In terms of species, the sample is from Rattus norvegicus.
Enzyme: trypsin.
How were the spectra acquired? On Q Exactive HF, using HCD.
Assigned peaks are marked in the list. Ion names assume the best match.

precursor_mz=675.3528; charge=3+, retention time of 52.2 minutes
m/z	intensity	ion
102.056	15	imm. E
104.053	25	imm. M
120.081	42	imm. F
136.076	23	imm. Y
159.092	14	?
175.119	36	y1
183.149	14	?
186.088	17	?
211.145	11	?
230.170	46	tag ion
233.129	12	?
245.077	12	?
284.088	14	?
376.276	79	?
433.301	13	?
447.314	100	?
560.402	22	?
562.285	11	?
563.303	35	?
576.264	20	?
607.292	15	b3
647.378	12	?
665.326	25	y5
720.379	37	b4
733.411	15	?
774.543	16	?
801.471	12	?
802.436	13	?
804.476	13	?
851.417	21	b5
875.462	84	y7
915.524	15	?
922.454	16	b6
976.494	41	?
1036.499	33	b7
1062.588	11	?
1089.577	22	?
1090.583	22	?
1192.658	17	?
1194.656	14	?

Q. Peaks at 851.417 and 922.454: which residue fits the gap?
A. The step is 71.037; alanine (A) has residue mass 71.037 and matches it.

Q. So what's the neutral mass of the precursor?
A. Subtract 1.00728 from the m/z and multiply the result by 3: 2023.037 Da.

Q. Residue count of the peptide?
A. 15 residues.

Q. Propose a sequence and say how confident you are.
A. (+229.16)-FDDLMANIPLPEYTR (firm, 99%)
Likely interfering peptide: (+229.16)-DAFLGQDLPYTEEALDEIAK(+229.16), 4+, precursor 674.86. Ions: y1 376.276, y2 447.314, b3 563.303, b5 733.411, b7 976.494, b8 1089.577